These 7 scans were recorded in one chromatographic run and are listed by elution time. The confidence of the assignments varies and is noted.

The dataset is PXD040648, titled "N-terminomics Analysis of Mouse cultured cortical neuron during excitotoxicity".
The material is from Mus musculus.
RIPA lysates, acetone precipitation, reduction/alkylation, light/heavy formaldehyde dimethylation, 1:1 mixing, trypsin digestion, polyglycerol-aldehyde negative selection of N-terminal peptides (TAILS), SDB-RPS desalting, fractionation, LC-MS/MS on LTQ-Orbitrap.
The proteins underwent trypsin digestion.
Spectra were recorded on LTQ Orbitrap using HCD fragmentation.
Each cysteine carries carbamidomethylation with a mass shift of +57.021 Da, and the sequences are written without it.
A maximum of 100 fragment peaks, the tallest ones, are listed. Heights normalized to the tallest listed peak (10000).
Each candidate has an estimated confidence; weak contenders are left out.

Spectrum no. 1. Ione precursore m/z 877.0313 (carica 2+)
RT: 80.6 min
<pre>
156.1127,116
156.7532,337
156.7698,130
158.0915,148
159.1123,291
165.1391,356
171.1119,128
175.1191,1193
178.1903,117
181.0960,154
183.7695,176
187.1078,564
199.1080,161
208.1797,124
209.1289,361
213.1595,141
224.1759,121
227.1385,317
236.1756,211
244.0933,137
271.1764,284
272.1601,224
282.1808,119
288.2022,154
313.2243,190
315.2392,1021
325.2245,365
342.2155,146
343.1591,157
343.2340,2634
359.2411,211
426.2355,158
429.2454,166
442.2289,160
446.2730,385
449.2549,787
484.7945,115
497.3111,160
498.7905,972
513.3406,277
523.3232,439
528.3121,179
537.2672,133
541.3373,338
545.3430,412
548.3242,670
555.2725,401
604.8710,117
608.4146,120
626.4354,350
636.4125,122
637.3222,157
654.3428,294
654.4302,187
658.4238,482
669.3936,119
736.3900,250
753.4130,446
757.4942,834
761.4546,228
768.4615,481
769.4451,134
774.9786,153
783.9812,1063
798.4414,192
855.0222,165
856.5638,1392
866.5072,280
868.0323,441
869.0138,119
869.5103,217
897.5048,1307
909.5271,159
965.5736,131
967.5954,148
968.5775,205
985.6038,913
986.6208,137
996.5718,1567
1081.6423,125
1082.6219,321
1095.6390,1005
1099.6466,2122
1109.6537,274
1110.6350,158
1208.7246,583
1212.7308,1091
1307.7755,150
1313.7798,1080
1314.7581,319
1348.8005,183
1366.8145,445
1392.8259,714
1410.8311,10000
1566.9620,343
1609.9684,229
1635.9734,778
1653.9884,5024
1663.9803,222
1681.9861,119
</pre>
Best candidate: (me2)-DAVK(me2)ALNK(me2)TTPLLER, probability 0.40
Ion assignments: y1-NH3 at 158.09 | y1 at 175.12 | a2 at 187.11 | y8-NH3++ at 484.79 | a5 at 513.34 | b5-H2O at 523.32 | b5 at 541.34 | b6-H2O at 636.41 | b7 at 768.46 | p-H2O++ at 868.03 | y8-H2O at 967.60 | y8-NH3 at 968.58 | y8 at 985.60 | y9-H2O at 1081.64 | y9-NH3 at 1082.62 | y9 at 1099.65 | b10-NH3 at 1109.65 | y10 at 1212.73

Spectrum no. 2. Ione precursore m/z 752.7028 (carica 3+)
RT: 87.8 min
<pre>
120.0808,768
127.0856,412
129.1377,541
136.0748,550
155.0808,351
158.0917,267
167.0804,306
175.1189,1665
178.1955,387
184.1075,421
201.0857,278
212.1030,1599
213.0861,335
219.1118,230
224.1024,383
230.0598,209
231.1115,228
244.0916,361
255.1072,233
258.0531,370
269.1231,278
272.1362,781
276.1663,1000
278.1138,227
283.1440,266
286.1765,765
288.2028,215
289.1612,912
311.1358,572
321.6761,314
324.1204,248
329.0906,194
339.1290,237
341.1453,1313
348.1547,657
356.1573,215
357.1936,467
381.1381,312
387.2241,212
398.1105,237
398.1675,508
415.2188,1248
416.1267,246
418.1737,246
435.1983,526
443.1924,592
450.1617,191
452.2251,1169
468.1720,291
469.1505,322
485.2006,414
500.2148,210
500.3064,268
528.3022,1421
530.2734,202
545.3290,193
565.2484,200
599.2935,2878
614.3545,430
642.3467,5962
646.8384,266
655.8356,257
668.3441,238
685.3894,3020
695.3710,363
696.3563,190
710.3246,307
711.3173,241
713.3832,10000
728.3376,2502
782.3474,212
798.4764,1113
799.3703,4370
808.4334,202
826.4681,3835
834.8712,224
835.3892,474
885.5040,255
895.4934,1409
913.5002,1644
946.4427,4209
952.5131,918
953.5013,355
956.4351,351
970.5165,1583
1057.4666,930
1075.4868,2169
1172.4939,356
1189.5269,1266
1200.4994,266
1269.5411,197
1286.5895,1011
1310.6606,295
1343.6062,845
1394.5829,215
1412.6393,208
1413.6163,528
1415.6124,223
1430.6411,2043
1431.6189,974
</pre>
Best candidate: K(me2)EELNAISGPNEFAEFYNR, probability 0.45; alternatively (me2)-KEELNAISGPNEFAEFYNR, probability 0.40
Ion assignments (best match): imm F at 120.08 | internal GP-CO at 127.09 | a1 at 129.14 | imm Y at 136.07 | internal GP at 155.08 | y1-NH3 at 158.09 | y1 at 175.12 | internal PN-CO at 184.11 | internal AE at 201.09 | internal PN at 212.10 | internal FA at 219.11 | internal NE at 244.09 | internal GPN at 269.12 | y2-NH3 at 272.14 | internal YN at 278.11 | b2 at 286.18 | y2 at 289.16 | b5++ at 321.68 | internal PNE at 341.15 | internal EFA at 348.15 | y5-NH3++ at 356.16 | b6++ at 357.19 | a3 at 387.22 | internal GPNE at 398.17 | b3 at 415.22 | y3-NH3 at 435.20 | y3 at 452.23 | a4 at 500.31 | b4 at 528.30 | y4 at 599.29 | a5 at 614.35 | b5 at 642.35 | b12++ at 655.84 | a6 at 685.39 | b6-H2O at 695.37 | b6-NH3 at 696.36 | y5-H2O at 710.32 | y5-NH3 at 711.32 | b6 at 713.38 | y5 at 728.34 | y6-NH3 at 782.35 | a7 at 798.48 | y6 at 799.37 | b7 at 826.47 | a8 at 885.50 | b8-H2O at 895.49 | b8 at 913.50 | y7 at 946.44 | b9-H2O at 952.51 | b9-NH3 at 953.50 | b9 at 970.52 | y8-H2O at 1057.47 | y8 at 1075.49 | y9-NH3 at 1172.49 | y9 at 1189.53 | y10 at 1286.59 | b12 at 1310.66 | y11 at 1343.61 | y12-NH3 at 1413.62 | y12 at 1430.64

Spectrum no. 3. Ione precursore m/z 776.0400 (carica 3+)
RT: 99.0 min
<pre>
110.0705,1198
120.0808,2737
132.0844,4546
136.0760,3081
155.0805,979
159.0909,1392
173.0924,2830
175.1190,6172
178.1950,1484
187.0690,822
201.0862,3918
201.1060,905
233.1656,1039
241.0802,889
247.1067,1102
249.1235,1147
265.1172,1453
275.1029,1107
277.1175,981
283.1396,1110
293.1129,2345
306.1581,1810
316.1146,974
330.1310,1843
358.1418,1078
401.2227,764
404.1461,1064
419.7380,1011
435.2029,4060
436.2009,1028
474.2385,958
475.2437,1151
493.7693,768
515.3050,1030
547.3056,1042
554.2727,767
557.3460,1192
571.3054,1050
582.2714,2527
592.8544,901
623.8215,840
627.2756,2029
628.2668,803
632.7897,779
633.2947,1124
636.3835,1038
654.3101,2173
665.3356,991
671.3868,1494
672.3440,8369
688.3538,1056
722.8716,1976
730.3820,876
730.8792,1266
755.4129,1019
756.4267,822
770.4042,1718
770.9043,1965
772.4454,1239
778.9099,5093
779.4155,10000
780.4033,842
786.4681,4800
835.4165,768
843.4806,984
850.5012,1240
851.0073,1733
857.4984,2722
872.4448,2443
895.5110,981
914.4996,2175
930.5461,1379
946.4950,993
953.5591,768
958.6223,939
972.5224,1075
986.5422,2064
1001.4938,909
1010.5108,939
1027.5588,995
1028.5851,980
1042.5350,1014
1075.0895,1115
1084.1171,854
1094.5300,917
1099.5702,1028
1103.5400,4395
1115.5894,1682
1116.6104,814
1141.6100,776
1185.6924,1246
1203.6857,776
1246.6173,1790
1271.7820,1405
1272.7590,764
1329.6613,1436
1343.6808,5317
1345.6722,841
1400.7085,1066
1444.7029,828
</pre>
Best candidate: AEEYEFLTPMEEAPK(me)GMLAR, probability 0.80
Ion assignments: imm F at 120.08 | imm Y at 136.08 | a2 at 173.09 | y1 at 175.12 | b2 at 201.09 | b3 at 330.13 | internal PME at 358.14 | y9++ at 493.77 | y5 at 547.31 | y11++ at 623.82 | y12++ at 672.34 | y13++ at 722.87 | y14-H2O++ at 770.40 | y14-NH3++ at 770.90 | y14++ at 779.42 | y7 at 786.47 | y8 at 857.50 | y9 at 986.54 | y10 at 1115.59 | y11 at 1246.62 | y12 at 1343.68 | y13 at 1444.70

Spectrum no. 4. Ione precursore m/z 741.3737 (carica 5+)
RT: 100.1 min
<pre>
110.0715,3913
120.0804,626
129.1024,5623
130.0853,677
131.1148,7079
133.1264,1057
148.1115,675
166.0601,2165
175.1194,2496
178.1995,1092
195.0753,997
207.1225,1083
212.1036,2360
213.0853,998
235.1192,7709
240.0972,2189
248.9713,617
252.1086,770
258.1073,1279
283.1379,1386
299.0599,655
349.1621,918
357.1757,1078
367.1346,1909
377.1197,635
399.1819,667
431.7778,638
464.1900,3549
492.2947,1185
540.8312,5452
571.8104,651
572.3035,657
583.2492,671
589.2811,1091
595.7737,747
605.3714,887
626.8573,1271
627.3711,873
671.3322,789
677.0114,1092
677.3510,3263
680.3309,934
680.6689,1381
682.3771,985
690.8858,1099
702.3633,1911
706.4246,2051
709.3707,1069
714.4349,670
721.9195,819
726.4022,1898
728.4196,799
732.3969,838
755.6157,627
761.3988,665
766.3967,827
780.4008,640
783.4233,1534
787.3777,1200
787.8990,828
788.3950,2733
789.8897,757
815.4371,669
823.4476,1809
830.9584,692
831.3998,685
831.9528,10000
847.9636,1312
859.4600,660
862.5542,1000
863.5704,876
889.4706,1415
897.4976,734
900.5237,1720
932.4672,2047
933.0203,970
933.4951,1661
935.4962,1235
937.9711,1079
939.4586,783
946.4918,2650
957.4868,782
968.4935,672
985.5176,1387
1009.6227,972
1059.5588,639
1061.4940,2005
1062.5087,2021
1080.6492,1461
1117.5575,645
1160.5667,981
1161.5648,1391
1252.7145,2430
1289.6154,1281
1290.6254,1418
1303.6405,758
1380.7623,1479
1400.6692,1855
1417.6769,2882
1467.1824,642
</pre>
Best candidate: ADANPPATEYHWTTLN(deam)GSLPKGVEAQNRTLFFR, probability 0.30; alternatively ADANPPATEYHWTTLNGSLPKGVEAQNRTLFFR isolated at M+1, probability 0.25; alternatively ADAN(deam)PPATEYHWTTLNGSLPKGVEAQNRTLFFR, probability 0.05
Ion assignments (best match): imm H at 110.07 | imm F at 120.08 | y1 at 175.12 | b3-H2O at 240.10 | b3 at 258.11 | y11++ at 690.89 | y13++ at 783.42 | y14-NH3++ at 823.45 | y14++ at 831.95 | y11 at 1380.76

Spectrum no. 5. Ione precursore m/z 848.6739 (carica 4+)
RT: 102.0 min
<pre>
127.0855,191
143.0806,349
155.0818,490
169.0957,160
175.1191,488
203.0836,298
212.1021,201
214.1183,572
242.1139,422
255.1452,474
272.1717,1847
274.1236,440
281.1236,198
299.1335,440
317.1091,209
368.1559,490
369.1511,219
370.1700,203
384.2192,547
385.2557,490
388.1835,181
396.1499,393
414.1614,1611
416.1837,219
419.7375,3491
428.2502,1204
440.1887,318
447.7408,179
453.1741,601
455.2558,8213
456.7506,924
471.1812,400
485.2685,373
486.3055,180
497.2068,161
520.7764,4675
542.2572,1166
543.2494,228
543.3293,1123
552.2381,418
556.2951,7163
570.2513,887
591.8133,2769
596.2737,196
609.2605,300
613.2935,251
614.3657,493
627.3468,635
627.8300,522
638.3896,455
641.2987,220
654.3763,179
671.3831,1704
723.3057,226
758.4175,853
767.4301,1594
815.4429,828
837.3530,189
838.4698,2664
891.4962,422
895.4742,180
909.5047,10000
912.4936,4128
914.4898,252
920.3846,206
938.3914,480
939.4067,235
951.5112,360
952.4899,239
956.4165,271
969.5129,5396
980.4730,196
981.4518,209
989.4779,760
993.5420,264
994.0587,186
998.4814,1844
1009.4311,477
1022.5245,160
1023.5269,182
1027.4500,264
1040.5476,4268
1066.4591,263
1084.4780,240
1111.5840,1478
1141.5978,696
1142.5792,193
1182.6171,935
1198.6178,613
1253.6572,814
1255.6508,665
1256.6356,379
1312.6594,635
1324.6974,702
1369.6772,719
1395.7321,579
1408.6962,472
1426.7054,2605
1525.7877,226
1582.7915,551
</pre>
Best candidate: (me2)-AASK(me2)PIEAAM(ox)AAAAAPGSGNGVGGGGGTAGPGSGAGTLPR, probability 0.90
Elemental formula: C141H235N45O50S
Ion assignments: y1 at 175.12 | internal GPG at 212.10 | internal AAA at 214.12 | internal PGS at 242.11 | y2-NH3 at 255.15 | y2 at 272.17 | internal PGSG at 299.13 | internal PGSGA at 370.17 | y3 at 385.26 | y10-H2O++ at 447.74 | y10++ at 456.75 | y11++ at 485.27 | y4 at 486.31 | y12++ at 520.78 | y5 at 543.33 | y6 at 614.37 | y7 at 671.38 | y8 at 758.42 | y9 at 815.44 | y10-NH3 at 895.47 | y10 at 912.49 | y11-H2O at 951.51 | y11-NH3 at 952.49 | y11 at 969.51 | y25-NH3++ at 989.48 | y12-H2O at 1022.52 | y12-NH3 at 1023.53 | y12 at 1040.55 | y13 at 1141.60 | y14 at 1198.62 | y16 at 1312.66 | y17 at 1369.68 | y18-H2O at 1408.70 | y18 at 1426.71 | y19 at 1525.79 | y20 at 1582.79

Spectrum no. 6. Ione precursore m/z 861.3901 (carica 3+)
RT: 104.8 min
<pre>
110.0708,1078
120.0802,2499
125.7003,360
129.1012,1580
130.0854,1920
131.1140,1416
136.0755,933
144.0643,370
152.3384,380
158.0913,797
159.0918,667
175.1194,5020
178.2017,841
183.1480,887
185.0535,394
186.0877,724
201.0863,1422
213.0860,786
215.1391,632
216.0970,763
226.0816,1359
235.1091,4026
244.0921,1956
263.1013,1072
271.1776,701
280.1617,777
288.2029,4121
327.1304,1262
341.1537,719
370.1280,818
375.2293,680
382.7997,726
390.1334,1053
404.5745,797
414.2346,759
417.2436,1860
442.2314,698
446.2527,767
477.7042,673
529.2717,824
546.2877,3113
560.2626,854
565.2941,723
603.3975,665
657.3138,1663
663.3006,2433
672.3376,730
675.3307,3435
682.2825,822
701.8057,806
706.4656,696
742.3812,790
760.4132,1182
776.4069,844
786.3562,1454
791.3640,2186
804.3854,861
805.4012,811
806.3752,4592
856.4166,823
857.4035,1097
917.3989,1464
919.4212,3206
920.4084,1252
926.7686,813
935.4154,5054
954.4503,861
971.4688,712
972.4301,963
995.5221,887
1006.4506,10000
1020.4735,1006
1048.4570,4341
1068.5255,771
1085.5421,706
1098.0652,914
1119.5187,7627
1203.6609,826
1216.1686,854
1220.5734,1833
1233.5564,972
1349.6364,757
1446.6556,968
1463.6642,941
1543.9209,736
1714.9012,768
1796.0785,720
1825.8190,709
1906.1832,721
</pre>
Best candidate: DFDEK(me2)QQEANETLAEMEEELR, probability 0.85
Elemental formula: C107H168N28O44S
Ion assignments: imm F at 120.08 | y1-NH3 at 158.09 | y1 at 175.12 | internal AN at 186.09 | internal EA at 201.09 | internal TL at 215.14 | internal NE-CO at 216.10 | internal NE-H2O at 226.08 | a2 at 235.11 | internal NE at 244.09 | b2 at 263.10 | y2-NH3 at 271.18 | y2 at 288.20 | internal EME at 390.13 | internal EK(me2)Q at 414.23 | y3 at 417.24 | y4-NH3 at 529.27 | y4 at 546.29 | y9++ at 560.26 | y5-H2O at 657.31 | b5 at 663.30 | y5 at 675.33 | b6 at 791.36 | y6 at 806.38 | y7-H2O at 917.40 | b7 at 919.42 | y7 at 935.42 | y8 at 1006.45 | b8 at 1048.46 | y9 at 1119.52 | y10 at 1220.57 | b10 at 1233.56 | y11 at 1349.64 | y12-NH3 at 1446.66 | y12 at 1463.66

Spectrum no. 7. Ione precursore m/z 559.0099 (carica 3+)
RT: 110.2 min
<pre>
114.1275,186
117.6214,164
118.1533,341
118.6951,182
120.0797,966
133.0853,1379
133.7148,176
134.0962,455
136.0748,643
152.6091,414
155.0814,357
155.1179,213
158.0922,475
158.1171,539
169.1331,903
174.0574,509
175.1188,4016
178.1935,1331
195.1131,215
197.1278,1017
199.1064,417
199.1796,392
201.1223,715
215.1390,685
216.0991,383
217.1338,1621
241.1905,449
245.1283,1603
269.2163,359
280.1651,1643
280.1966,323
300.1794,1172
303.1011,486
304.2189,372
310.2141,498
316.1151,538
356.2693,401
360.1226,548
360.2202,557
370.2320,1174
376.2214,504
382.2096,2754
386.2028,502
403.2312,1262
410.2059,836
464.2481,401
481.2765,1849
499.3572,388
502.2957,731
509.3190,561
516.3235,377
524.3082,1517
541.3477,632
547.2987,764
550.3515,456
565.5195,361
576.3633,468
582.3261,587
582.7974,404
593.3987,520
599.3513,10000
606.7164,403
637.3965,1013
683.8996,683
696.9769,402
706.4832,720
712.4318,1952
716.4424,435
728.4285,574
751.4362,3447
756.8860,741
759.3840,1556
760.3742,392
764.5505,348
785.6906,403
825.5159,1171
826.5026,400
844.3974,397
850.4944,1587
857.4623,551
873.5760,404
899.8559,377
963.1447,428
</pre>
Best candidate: ILE(me)PGLNVLIPVLDR, probability 0.50
Ion assignments: internal PG at 155.08 | y1-NH3 at 158.09 | internal PV-CO at 169.13 | y1 at 175.12 | internal PV at 197.13 | a2 at 199.18 | y5++ at 300.18 | internal IPV at 310.21 | b3 at 370.23 | internal PGLN at 382.21 | y3-NH3 at 386.20 | y3 at 403.23 | internal PGLNV at 481.28 | y4 at 502.30 | b5 at 524.31 | y10++ at 576.36 | y5-NH3 at 582.33 | y5 at 599.35 | b6 at 637.40 | y6 at 712.43 | b7 at 751.44 | y7 at 825.52 | b8 at 850.49